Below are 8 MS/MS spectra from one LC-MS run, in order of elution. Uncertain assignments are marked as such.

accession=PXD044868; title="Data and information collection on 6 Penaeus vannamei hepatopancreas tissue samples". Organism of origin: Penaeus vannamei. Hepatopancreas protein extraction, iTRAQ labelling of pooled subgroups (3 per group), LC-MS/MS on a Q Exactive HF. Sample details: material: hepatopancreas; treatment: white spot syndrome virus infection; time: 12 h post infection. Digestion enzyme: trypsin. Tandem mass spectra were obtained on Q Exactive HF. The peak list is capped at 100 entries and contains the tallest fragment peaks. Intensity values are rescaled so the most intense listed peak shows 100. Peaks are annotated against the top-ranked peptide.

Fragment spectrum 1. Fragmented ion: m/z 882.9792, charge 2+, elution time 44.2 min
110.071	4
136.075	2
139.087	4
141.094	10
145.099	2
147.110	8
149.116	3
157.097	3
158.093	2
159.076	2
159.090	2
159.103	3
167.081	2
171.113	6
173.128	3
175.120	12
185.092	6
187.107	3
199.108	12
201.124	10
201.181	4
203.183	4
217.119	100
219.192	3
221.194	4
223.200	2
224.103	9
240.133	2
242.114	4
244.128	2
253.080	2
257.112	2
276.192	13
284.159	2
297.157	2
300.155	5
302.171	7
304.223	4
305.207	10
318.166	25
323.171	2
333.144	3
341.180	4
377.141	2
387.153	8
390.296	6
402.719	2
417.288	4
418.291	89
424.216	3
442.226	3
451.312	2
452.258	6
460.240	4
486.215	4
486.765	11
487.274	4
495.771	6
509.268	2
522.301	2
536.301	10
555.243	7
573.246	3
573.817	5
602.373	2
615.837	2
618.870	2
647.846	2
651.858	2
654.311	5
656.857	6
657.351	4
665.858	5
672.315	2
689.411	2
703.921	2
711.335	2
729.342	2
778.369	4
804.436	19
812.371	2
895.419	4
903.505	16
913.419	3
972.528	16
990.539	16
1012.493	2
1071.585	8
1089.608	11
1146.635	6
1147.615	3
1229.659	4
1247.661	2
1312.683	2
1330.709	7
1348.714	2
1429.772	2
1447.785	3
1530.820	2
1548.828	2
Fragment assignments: 217.12: y2+ +PT, 318.17: y3+ +T, 418.29: b1+ +[iTRAQ8plex]-L, 602.37: b3+ +PS, 689.41: b4+ +S, 804.44: b5+ +D, 903.51: b6+ +V, 990.54: b7+ +S, 1089.61: b8+ +V, 1146.64: b9+ +G, 1247.66: b10+ +T, 1348.71: b11+ +T, 1447.79: b12+ +V, 1548.83: b13+ +T, 199.11: y2-H2O+, 300.16: y3-H2O+, 972.53: b7-H2O+, 1071.59: b8-H2O+, 1229.66: b10-H2O+, 1330.71: b11-H2O+, 1429.77: b12-H2O+, 1530.82: b13-H2O+, 390.30: a1+, 157.10: internal-VG, 159.08: internal-GT, 167.08: internal-PS-H2O, 173.13: internal-TV-CO, 185.09: internal-PS, 187.11: internal-VS, 201.12: internal-TV, 244.13: internal-SVG, 284.16: internal-TTV-H2O, 302.17: internal-TTV, 486.22: internal-PSSDV, 573.25: internal-PSSDVS
Likeliest peptide: [iTRAQ8plex]-LPSSDVSVGTTVTPT, 99%
Precursor error: -1.2 ppm; Explained intensity: 60%; Cleavages seen: 12 of 14; Observed mass: 1763.944 Da

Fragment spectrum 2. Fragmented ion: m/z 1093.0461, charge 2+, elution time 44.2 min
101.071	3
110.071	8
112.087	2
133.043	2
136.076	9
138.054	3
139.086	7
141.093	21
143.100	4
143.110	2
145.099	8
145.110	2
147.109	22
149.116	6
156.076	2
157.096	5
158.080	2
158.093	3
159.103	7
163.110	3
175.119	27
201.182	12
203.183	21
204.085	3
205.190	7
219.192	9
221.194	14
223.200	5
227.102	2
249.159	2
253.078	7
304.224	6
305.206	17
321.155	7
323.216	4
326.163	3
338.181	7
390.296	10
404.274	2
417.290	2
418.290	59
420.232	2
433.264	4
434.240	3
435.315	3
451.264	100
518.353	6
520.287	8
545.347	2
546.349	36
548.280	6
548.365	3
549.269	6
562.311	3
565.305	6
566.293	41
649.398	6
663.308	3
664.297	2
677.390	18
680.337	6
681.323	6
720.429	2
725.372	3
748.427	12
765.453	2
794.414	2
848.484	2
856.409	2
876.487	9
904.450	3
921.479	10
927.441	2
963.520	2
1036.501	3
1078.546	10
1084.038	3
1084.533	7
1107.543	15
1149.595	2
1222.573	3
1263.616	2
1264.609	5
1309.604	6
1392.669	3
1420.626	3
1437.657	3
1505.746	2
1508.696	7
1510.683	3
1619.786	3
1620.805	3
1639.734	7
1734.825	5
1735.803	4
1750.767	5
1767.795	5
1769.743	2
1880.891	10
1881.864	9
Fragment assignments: 175.12: y1+ +R, 338.18: y2+ +Y, 451.26: y3+ +L, 566.29: y4+ +N[Deamidated], 680.34: y5+ +N, 921.48: y7+ +QI, 1036.50: y8+ +N[Deamidated], 1107.54: y9+ +A, 1222.57: y10+ +D, 1309.60: y11+ +S, 1437.66: y12+ +Q, 1508.70: y13+ +A, 1639.73: y14+ +M, 1767.80: y15+ +Q, 418.29: b1+ +[iTRAQ8plex]-L, 546.35: b2+ +Q, 677.39: b3+ +M, 748.43: b4+ +A, 876.49: b5+ +Q, 963.52: b6+ +S, 1078.55: b7+ +D, 1149.60: b8+ +A, 1264.61: b9+ +N[Deamidated], 1392.67: b10+ +Q, 1505.75: b11+ +I, 1619.79: b12+ +N, 1734.83: b13+ +N[Deamidated], 158.09: y1-NH3+, 321.16: y2-NH3+, 434.24: y3-NH3+, 548.28: y4-H2O+, 549.27: y4-NH3+, 663.31: y5-NH3+, 904.45: y7-NH3+, 1420.63: y12-NH3+, 1750.77: y15-NH3+, 390.30: a1+, 518.35: a2+, 649.40: a3+, 1084.04: precursor-H2O++, 1084.53: precursor-NH3++, 101.07: imm. Q, 112.09: imm. R-NH3, 136.08: imm. Y
Likeliest peptide: [iTRAQ8plex]-LQMAQSDAN[Deamidated]QINN[Deamidated]LYR, 90%; else [iTRAQ8plex]-LQMAQSDAN[Deamidated]QIN[Deamidated]NLYR, 5%
Precursor error: -0.5 ppm; Explained intensity: 61%; Cleavages seen: 15 of 15; Observed mass: 2184.078 Da

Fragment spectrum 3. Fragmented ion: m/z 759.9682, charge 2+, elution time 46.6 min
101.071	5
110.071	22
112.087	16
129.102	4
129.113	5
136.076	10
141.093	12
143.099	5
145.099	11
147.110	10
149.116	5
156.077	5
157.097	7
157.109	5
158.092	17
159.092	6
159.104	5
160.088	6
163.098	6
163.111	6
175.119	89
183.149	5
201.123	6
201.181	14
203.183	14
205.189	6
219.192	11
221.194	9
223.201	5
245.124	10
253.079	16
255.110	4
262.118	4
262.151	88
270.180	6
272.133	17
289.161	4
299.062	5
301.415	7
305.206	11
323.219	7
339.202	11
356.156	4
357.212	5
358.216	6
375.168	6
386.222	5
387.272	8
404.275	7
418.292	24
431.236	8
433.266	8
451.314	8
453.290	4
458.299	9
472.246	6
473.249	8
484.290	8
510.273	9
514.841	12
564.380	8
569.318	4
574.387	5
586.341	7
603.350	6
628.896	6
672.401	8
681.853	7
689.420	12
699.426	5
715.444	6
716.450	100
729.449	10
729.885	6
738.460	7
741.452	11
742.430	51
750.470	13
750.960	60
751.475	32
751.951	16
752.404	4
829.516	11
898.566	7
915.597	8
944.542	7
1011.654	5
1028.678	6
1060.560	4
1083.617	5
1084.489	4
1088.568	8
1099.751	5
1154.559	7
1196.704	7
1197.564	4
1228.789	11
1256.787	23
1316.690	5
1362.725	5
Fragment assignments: 175.12: y1+ +R, 262.15: y2+ +S, 603.35: y5+ +IVE, 829.52: y7+ +LL, 944.54: y8+ +D, 418.29: b1+ +[iTRAQ8plex]-I, 574.39: b2+ +R, 689.42: b3+ +D, 915.60: b5+ +LL, 458.30: b5++, 1028.68: b6+ +I, 514.84: b6++, 564.38: b7++ +V, 1256.79: b8+ +E, 628.90: b8++, 672.40: b9++ +S, 157.11: y1-H2O+, 158.09: y1-NH3+, 245.12: y2-NH3+, 472.25: y4-H2O+, 1083.62: y9-NH3+, 898.57: b5-NH3+, 1011.65: b6-NH3+, 1228.79: a8+, 750.47: precursor-H2O++, 750.96: precursor-NH3++, 112.09: imm. R-NH3, 129.11: imm. R
Likeliest peptide: [iTRAQ8plex]-IRDLLIVESR selected as M+1, 99%
Explained intensity: 41%; Cleavages seen: 8 of 9; Observed mass: 1517.922 Da (M+1 peak)

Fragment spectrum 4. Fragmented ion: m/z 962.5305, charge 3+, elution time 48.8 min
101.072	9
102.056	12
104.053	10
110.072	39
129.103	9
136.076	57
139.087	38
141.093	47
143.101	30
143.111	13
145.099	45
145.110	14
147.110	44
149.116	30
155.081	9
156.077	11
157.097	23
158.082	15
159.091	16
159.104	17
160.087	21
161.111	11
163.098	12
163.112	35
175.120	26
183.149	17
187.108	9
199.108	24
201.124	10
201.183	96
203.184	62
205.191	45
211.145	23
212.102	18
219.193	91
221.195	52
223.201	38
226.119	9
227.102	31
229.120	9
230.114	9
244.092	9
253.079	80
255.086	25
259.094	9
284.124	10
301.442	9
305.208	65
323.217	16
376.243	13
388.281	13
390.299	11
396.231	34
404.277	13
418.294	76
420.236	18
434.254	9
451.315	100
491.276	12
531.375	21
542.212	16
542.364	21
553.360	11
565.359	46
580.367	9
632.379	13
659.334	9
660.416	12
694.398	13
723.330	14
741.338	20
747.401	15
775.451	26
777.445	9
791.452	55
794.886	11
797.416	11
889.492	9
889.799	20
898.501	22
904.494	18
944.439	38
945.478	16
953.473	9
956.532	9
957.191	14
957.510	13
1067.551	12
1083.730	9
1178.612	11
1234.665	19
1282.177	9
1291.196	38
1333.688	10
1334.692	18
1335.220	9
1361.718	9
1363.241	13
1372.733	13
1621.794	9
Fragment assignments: 451.32: y1+ +K[iTRAQ8plex], 1083.73: y4+ +SIK[iTRAQ8plex], 542.36: y4++, 1234.67: y15++, 418.29: b1+ +[iTRAQ8plex]-L, 531.38: b2+ +L, 660.42: b3+ +E, 775.45: b4+ +D, 904.49: b5+ +E, 1067.55: b6+ +Y, 390.30: a1+, 956.53: precursor-H2O+++, 101.07: imm. Q, 102.06: imm. E, 136.08: imm. Y, 305.21: tag ion
Likeliest peptide: [iTRAQ8plex]-LLEDEYLEEQVDSIK[iTRAQ8plex]K[iTRAQ8plex] and a sodium ion in place of a proton (+21.982 Da), position not fixed by the fragments, 90%
Observed mass: 2884.570 Da

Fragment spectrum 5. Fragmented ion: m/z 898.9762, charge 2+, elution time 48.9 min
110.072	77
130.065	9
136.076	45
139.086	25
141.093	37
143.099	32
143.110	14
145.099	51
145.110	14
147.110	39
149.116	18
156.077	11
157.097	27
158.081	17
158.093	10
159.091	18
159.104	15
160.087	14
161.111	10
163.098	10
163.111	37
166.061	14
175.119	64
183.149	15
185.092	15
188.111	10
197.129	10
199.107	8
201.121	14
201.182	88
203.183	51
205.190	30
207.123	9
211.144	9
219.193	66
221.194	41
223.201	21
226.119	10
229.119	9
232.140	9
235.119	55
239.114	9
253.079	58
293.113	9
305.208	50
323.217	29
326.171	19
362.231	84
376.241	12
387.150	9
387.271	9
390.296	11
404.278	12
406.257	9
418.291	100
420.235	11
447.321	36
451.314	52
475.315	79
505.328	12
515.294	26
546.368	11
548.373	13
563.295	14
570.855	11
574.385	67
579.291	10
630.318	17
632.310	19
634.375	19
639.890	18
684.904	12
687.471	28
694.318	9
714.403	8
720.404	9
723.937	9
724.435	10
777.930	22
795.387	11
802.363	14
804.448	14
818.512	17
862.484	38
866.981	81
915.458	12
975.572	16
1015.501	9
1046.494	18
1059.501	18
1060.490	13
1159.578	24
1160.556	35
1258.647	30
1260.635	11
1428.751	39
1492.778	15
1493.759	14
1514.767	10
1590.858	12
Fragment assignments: 175.12: y1+ +R, 232.14: y2+ +G, 579.29: y5+ +TVM[Oxidation], 694.32: y6+ +N[Deamidated], 362.23: b1+ +[iTRAQ8plex]-G, 475.32: b2+ +I, 574.39: b3+ +V, 687.47: b4+ +I, 818.51: b5+ +M, 158.09: y1-NH3+, 515.29: y5-CH4SO+, 630.32: y6-CH4SO+, 802.36: y8-CH4SO+, 1046.49: y10-CH4SO+, 1159.58: y11-CH4SO+, 1258.65: y12-CH4SO+, 447.32: a2+, 866.98: precursor-CH4SO++
Likeliest peptide: [iTRAQ8plex]-GIVIMIGDN[Deamidated]TVM[Oxidation]GR, 95%
Precursor error: -5.6 ppm; Explained intensity: 25%; Cleavages seen: 9 of 13; Observed mass: 1795.938 Da

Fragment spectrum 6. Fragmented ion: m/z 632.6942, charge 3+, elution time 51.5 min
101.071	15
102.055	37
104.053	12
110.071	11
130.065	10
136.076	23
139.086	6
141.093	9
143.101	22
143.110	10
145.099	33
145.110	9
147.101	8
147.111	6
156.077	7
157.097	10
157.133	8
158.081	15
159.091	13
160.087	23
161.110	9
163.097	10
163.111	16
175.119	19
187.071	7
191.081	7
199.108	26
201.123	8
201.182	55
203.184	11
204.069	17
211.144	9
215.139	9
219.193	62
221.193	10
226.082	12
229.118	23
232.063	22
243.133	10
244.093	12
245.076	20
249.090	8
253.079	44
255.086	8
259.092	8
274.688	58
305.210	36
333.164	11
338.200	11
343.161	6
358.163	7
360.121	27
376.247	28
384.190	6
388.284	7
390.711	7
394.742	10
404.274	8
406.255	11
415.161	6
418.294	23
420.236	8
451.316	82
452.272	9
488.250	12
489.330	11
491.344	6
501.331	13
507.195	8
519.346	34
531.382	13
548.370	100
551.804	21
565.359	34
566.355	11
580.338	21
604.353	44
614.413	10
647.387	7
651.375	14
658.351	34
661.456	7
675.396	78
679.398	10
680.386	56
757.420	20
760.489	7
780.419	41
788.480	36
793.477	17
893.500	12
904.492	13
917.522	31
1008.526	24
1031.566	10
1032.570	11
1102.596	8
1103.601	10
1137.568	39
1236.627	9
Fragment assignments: 451.32: y1+ +K[iTRAQ8plex], 565.36: y2+ +N, 680.39: y3+ +N[Deamidated], 793.48: y4+ +L, 376.25: b1+ +[iTRAQ8plex]-A, 489.33: b2+ +L, 604.35: b3+ +D, 675.40: b4+ +A, 788.48: b5+ +L, 917.52: b6+ +E, 1031.57: b7+ +N, 1102.60: b8+ +A, 760.49: a5+, 343.16: internal-LN[Deamidated]N, 102.06: imm. E, 305.21: tag ion, 1032.57: b7+ iso1, 1103.60: b8+ iso1
Likeliest peptide: [iTRAQ8plex]-ALDALENALN[Deamidated]NK[iTRAQ8plex] selected as M+1, 85%
Explained intensity: 28%; Cleavages seen: 11 of 11; Observed mass: 1895.061 Da (M+1 peak)

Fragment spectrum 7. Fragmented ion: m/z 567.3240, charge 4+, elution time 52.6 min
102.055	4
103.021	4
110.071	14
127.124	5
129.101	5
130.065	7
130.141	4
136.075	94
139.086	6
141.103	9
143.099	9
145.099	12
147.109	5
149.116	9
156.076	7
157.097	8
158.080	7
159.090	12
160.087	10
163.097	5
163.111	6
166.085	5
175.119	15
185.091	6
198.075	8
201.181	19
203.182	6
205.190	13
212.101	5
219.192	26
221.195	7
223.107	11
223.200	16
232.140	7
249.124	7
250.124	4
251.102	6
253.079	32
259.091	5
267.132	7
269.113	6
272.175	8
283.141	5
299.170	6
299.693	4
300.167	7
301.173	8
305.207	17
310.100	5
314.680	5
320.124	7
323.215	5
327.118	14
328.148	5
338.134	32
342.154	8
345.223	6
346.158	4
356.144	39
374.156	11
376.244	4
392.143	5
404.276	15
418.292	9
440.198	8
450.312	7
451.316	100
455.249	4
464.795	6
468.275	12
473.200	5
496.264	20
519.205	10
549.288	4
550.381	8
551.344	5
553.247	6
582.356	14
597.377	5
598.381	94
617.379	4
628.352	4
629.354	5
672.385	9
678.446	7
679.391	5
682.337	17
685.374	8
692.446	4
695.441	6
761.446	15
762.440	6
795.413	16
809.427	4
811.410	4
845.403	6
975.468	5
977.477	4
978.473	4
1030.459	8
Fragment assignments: 451.32: y1+ +K[iTRAQ8plex], 550.38: y2+ +V, 678.45: y3+ +Q, 464.80: y5++ +HI, 672.39: y9++, 404.28: b1+ +[iTRAQ8plex]-V, 551.34: b2+ +F, 809.43: b4+ +EE, 102.06: imm. E, 110.07: imm. H
Likeliest peptide: [iTRAQ8plex]-VFEELPNFGHIQVK[iTRAQ8plex] selected as M+1, 75%; else [iTRAQ8plex]-VFEELPN[Deamidated]FGHIQVK[iTRAQ8plex], 5%
Protein match: Hemocyanin (C7M84_003447, A0A3R7N5I8); Observed mass: 2265.267 Da (M+1 peak)

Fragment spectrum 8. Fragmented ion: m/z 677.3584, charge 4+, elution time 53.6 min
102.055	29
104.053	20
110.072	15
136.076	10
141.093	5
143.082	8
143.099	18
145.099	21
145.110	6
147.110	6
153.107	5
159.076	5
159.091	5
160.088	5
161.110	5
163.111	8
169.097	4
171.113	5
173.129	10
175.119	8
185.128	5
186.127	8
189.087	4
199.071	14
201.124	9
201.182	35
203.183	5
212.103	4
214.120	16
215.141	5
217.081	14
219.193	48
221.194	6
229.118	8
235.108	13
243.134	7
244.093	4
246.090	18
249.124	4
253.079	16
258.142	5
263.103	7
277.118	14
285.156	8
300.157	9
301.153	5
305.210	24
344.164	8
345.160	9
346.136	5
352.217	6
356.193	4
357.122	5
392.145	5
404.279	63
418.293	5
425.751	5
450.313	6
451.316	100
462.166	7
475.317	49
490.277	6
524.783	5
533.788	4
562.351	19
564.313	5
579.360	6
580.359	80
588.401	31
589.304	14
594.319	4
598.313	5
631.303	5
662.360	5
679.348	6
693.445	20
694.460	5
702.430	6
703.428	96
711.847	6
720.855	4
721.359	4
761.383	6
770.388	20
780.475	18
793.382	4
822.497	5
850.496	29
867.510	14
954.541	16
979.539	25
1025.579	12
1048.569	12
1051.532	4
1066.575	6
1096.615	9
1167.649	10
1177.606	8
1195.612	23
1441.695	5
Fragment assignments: 451.32: y1+ +K[iTRAQ8plex], 580.36: y2+ +E, 693.45: y3+ +L, 780.48: y4+ +S, 867.51: y5+ +S, 954.54: y6+ +S, 1025.58: y7+ +A, 1096.62: y8+ +A, 1167.65: y9+ +A, 404.28: b1+ +[iTRAQ8plex]-V, 475.32: b2+ +A, 588.40: b3+ +L, 703.43: b4+ +D, 850.50: b5+ +F, 979.54: b6+ +E, 1066.58: b7+ +S, 1195.61: b8+ +E, 562.35: y2-H2O+, 1048.57: b7-H2O+, 1177.61: b8-H2O+, 822.50: a5+, 143.08: internal-AA, 159.08: internal-AS, 171.11: internal-VA, 173.13: internal-SL-CO, 185.13: internal-AL, 189.09: internal-ES-CO, 199.07: internal-ES-H2O, 201.12: internal-SL, 214.12: internal-NV, 217.08: internal-ES, 229.12: internal-LD, 235.11: internal-DF-CO, 243.13: internal-LE, 246.09: internal-MN, 249.12: internal-FE-CO, 263.10: internal-DF, 277.12: internal-FE, 285.16: internal-NVA, 300.16: internal-ALD, 301.15: internal-AAAS, 345.16: internal-MNV, 356.19: internal-NVAA, 392.15: internal-DFE, 462.17: internal-SEMN, 102.06: imm. E, 104.05: imm. M, 305.21: tag ion
Likeliest peptide: [iTRAQ8plex]-VALDFESEMNVAAASSSLEK[iTRAQ8plex], 99%
Precursor error: +0.1 ppm; Explained intensity: 68%; Cleavages seen: 17 of 19; Observed mass: 2705.404 Da